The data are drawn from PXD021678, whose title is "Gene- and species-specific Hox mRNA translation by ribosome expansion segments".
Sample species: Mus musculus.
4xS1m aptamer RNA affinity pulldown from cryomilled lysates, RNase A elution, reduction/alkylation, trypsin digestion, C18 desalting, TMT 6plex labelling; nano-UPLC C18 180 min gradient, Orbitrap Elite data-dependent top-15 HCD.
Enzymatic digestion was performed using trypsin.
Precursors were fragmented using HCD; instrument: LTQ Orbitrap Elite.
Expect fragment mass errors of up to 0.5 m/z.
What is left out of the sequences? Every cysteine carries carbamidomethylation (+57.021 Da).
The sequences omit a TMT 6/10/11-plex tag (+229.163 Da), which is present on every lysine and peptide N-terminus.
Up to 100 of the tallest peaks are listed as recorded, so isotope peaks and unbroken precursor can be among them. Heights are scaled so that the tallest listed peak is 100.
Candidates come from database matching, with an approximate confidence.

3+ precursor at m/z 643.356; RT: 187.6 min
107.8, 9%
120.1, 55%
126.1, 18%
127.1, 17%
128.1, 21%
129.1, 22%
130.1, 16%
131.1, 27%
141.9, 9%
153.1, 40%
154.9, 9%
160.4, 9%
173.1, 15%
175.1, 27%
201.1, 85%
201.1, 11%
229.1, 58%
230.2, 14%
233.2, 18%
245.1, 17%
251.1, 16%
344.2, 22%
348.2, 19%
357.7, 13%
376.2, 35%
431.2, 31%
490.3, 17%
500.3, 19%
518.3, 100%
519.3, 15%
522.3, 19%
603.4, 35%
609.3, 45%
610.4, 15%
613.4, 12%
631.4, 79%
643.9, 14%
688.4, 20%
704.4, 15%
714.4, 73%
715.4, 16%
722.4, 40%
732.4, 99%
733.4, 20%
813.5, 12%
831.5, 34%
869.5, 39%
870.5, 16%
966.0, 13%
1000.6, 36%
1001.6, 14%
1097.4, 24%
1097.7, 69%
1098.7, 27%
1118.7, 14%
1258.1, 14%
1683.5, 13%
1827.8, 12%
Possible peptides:
* NSSLTVPMFLSLFSR: firm
Modifications: only the fixed ones; Formula: C85[13C]4H143N20[15N]O24S; Matched intensity: 61%; Bonds covered: 12 of 14; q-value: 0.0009; From protein: Myb-binding protein 1A (Mybbp1a, Q7TPV4); Residues: 985-999; Stretches of unproven order: L12-S14
Marked peaks: 120.1 is immonium F; 175.1 is y1; 245.1 is y2-NH3; 344.2 is b1; 431.2 is b2; 490.3 is a3; 500.3 is b3-H2O; 518.3 is b3; 519.3 is b3 13C; 522.3 is y4; 603.4 is a4 or b9²⁺; 609.3 is y5; 610.4 is y5 13C; 613.4 is b4-H2O; 631.4 is b4; 714.4 is b5-H2O; 722.4 is y6; 732.4 is b5; 733.4 is b5 13C; 813.5 is b6-H2O; 831.5 is b6; 869.5 is y7; 870.5 is y7 13C; 1000.6 is y8; 1001.6 is y8 13C; 1097.7 is y9; 1098.7 is y9 13C